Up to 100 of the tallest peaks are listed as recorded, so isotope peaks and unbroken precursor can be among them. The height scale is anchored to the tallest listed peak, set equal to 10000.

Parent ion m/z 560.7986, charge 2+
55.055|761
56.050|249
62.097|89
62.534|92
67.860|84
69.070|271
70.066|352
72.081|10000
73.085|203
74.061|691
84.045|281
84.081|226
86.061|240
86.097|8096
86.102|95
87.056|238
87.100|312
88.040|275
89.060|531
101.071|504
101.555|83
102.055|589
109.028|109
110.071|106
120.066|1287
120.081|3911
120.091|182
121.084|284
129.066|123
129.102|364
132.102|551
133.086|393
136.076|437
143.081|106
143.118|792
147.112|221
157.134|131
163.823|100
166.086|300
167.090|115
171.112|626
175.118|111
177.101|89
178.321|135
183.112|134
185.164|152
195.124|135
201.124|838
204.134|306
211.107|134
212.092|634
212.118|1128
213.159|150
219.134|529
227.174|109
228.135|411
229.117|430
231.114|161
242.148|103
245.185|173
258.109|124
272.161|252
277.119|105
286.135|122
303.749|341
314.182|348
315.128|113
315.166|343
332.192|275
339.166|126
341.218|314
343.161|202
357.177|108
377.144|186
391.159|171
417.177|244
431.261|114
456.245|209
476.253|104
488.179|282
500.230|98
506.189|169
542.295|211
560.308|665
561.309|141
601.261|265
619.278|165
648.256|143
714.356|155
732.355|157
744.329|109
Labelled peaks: {"120.066": "y1+ +T", "219.134": "y2+ +V", "277.119": "b2+ +EF", "391.159": "b3+ +N", "506.189": "b4+ +D", "619.278": "b5+ +L", "732.355": "b6+ +L", "201.124": "y2-H2O+", "272.161": "y3-H2O+", "488.179": "b4-H2O+", "601.261": "b5-H2O+", "714.356": "b6-H2O+", "102.055": "a1+", "143.118": "internal VA-CO", "171.112": "internal VA", "185.164": "internal LV-CO", "213.159": "internal LV", "227.174": "internal LL", "229.117": "internal DL", "343.161": "internal NDL", "377.144": "internal FND", "456.245": "internal NDLL", "72.081": "Imm-V", "74.061": "Imm-T", "84.045": "Imm-E-H2O", "86.097": "Imm-L/I", "87.056": "Imm-N", "88.040": "Imm-D", "120.081": "Imm-F", "73.085": "Imm-V isotope", "87.100": "Imm-L/I isotope", "121.084": "Imm-F isotope"}
Match: EFNDLLVAVT - high
Mods: none
Explained intensity: 69%
Backbone bonds with an ion: 7 of 9
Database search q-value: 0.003
Cleavage: one end was not made by the enzyme
Order not fixed by the main ion series: E1-F2, V7-A8

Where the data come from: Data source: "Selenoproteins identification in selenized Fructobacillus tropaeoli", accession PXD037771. Derived from Fructobacillus tropaeoli. Recorded for this sample: strain: CRL 2034; material: cell-free extract; medium: MRSf; time: 24 h growth; extract: size-exclusion chromatography selenium peak fraction, trypsin digest. Protease used: trypsin. The fragmentation method was HCD, and the measurements were made on Q Exactive HF.